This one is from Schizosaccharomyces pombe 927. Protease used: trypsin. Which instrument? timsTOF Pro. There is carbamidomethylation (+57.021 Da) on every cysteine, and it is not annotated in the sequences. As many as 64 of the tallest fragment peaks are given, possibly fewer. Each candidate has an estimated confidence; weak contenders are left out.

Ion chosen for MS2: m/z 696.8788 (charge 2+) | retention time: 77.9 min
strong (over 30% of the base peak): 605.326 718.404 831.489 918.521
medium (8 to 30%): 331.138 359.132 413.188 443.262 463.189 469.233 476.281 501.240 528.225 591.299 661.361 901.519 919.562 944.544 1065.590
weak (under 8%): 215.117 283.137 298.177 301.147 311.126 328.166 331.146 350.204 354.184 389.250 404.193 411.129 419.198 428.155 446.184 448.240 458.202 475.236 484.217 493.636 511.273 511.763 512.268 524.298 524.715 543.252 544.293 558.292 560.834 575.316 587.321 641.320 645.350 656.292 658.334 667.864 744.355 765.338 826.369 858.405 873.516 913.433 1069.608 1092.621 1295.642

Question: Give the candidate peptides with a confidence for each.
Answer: VNNFSIIESTLR (secure, 99%)

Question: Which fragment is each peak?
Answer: b3 328.17; y3 389.25; b4-NH3 458.20; int NNFS 463.19; b4 475.24; y4 476.28; y9-H2O^2 524.30; y5-H2O 587.32; y5 605.33; y6 718.40; y7 831.49; y8 918.52; y9 1065.59

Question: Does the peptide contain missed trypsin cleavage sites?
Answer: The peptide contains none.

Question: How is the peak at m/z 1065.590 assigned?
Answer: m/z 1065.590: y9, the last 9 residues (FSIIESTLR), charge 1+.

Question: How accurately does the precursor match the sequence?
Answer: Error +1.6 ppm vs. calculated m/z 696.8777.